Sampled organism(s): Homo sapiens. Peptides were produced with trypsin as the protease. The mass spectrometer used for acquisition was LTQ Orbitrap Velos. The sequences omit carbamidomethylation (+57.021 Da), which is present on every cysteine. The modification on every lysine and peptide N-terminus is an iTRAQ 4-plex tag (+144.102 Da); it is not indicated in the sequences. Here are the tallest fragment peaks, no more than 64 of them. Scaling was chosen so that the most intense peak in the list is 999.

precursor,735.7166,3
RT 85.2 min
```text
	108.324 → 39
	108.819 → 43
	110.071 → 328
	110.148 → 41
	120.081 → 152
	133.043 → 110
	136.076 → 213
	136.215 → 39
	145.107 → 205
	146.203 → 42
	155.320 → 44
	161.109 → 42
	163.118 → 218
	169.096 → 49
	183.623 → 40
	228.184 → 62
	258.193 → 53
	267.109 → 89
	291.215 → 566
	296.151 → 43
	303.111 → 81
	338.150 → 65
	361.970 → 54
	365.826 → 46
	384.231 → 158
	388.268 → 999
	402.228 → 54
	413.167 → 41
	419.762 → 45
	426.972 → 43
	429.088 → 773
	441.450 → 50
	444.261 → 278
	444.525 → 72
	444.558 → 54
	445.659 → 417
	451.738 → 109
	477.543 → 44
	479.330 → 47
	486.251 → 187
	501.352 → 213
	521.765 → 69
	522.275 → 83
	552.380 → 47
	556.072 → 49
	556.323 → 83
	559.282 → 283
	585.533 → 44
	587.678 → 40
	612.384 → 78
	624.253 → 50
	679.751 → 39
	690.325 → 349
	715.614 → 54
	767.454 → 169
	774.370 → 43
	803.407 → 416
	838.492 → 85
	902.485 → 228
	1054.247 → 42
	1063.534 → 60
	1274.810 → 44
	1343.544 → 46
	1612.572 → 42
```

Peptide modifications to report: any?
None to report.

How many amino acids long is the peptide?
17 residues.

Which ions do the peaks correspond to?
[(388.268, "y2"), (291.215, "y1"), (803.407, "b6"), (690.325, "b5"), (110.071, "imm(H)"), (559.282, "b4"), (444.261, "b3"), (902.485, "b7"), (501.352, "y3"), (136.076, "imm(Y)"), (767.454, "y5"), (384.231, "y5(2+)"), (133.043, "imm(C(cam))"), (267.109, "internal-HE"), (838.492, "y6"), (303.111, "internal-CAA"), (612.384, "y4-18"), (258.193, "b1")]

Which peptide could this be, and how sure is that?
IEGDMIVCAAYAHELPK, very high

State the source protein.
Large ribosomal subunit protein uL18 (RPL5, P46777), residues 69 to 85.

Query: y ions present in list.
y1, y2, y3, y5 and y6.

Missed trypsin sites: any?
None were missed.

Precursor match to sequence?
Calculated m/z 735.7144 implies an error of +3.0 ppm.